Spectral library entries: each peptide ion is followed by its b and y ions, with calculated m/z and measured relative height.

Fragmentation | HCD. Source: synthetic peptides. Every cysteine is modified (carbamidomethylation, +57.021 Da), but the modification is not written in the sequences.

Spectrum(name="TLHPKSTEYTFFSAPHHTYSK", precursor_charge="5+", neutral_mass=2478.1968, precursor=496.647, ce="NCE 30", Mz=np.array([147.113, 215.139, 234.145, 352.198, 386.690, 392.193, 435.217, 447.738, 470.735, 498.256, 514.251, 529.269, 579.793, 587.786, 635.315, 653.327, 661.320, 661.323, 772.374, 869.426, 894.468]), y=np.array([27, 18, 18, 45, 26, 8, 100, 8, 23, 10, 81, 10, 21, 62, 33, 7, 8, 8, 9, 42, 16]), assignment=["y1", "b2", "y2", "b3", "y6^2+", "y10^3+", "y7^2+", "b8^2+", "y8^2+", "y4", "y9^2+", "b9^2+", "b10^2+", "y10^2+", "y5", "b11^2+", "y11^2+", "b17^3+", "y6", "y7", "b8"])

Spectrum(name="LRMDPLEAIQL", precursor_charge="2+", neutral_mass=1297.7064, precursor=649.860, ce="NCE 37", Mz=np.array([132.102, 260.160, 307.160, 363.702, 428.223, 444.282, 463.742, 516.260, 584.313, 613.313, 726.397, 855.439, 898.488, 926.476, 1039.560, 1167.619]), y=np.array([20, 14, 7, 2, 17, 5, 11, 81, 4, 21, 26, 81, 35, 100, 24, 6]), assignment=["y1", "y2", "b5^2+", "b6^2+", "b7^2+", "y4", "b8^2+", "b4", "b10^2+", "b5", "b6", "b7", "y8", "b8", "b9", "b10"])

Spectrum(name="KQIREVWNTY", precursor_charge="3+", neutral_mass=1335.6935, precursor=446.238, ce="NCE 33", Mz=np.array([182.081, 257.161, 283.129, 328.198, 377.732, 470.772, 527.793, 578.317, 655.389, 754.457, 940.536, 1054.579]), y=np.array([100, 4, 15, 6, 27, 20, 38, 7, 8, 23, 14, 11]), assignment=["y1", "b2", "y2", "b5^2+", "b6^2+", "b7^2+", "b8^2+", "b9^2+", "b5", "b6", "b7", "b8"])

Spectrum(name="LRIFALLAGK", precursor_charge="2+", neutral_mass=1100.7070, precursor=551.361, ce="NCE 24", Mz=np.array([147.113, 204.134, 275.171, 388.255, 714.466, 827.550, 898.587, 955.609]), y=np.array([66, 68, 82, 23, 38, 49, 100, 48]), assignment=["y1", "y2", "y3", "y4", "b6", "b7", "b8", "b9"])

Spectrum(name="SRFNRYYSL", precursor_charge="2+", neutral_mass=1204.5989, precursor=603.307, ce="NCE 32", Mz=np.array([132.102, 219.134, 244.140, 331.180, 382.197, 412.712, 494.243, 505.252, 537.759, 559.791, 661.353, 701.362, 815.405, 962.473]), y=np.array([32, 96, 28, 60, 10, 15, 25, 11, 60, 11, 6, 13, 25, 100]), assignment=["y1", "y2", "b2", "b5^2+", "y3", "b6^2+", "b7^2+", "b4", "b8^2+", "y8^2+", "b5", "y5", "y6", "y7"])

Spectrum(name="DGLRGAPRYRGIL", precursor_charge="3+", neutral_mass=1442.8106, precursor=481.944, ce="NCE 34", Mz=np.array([132.102, 173.056, 245.186, 285.653, 286.140, 412.230, 437.767, 442.241, 458.309, 473.285, 499.262, 501.796, 570.299, 600.323, 621.372]), y=np.array([71, 8, 3, 6, 4, 13, 13, 7, 4, 9, 5, 100, 33, 10, 24]), assignment=["y1", "b2", "y2", "b6^2+", "b3", "b8^2+", "y7^2+", "b4", "y4", "y8^2+", "b5", "y9^2+", "b6", "b11^2+", "y5"])

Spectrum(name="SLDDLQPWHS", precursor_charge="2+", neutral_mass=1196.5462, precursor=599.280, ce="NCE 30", Mz=np.array([106.050, 201.123, 243.109, 316.150, 429.188, 431.177, 526.241, 544.261, 555.764, 654.299, 672.320, 767.383, 882.410, 997.437]), y=np.array([1, 48, 42, 16, 8, 23, 100, 9, 1, 8, 3, 10, 13, 48]), assignment=["y1", "b2", "y2", "b3", "y3", "b4", "y4", "b5", "y9^2+", "y5", "b6", "y6", "y7", "y8"])

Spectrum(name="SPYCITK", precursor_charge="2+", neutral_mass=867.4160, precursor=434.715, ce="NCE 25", Mz=np.array([147.113, 185.092, 248.160, 342.673, 348.155, 361.245, 391.199, 508.186, 521.275, 621.270, 684.339, 722.318, 781.391]), y=np.array([5, 12, 5, 8, 2, 3, 100, 2, 12, 1, 37, 1, 8]), assignment=["y1", "b2", "y2", "y5^2+", "b3", "y3", "y6^2+", "b4", "y4", "b5", "y5", "b6", "y6"])

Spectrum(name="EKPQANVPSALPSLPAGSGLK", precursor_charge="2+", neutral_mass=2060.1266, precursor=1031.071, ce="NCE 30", Mz=np.array([147.113, 258.145, 260.197, 317.218, 355.198, 404.250, 461.272, 483.256, 532.309, 554.293, 629.362, 647.872, 660.351, 668.336, 742.446, 767.405, 789.946, 829.478, 864.457, 902.502, 926.531, 951.489, 966.549, 1039.615, 1110.652, 1135.611, 1197.684, 1294.737, 1319.695, 1393.805, 1432.779, 1507.848, 1578.885, 1600.869, 1706.944, 1803.996]), y=np.array([4, 4, 2, 5, 2, 4, 10, 12, 3, 8, 80, 1, 1, 5, 7, 26, 1, 3, 1, 19, 61, 1, 3, 10, 4, 8, 4, 100, 1, 7, 5, 7, 5, 1, 1, 1]), assignment=["y1", "b2", "y2", "y3", "b3", "y4", "y5", "b4", "y6", "b5", "y7", "y14^2+", "b13^2+", "b6", "y8", "b7", "y17^2+", "y9", "b8", "y19^2+", "y10", "b9", "y20^2+", "y11", "y12", "b11", "y13", "y14", "b13", "y15", "b14", "y16", "y17", "b16", "y18", "y19"])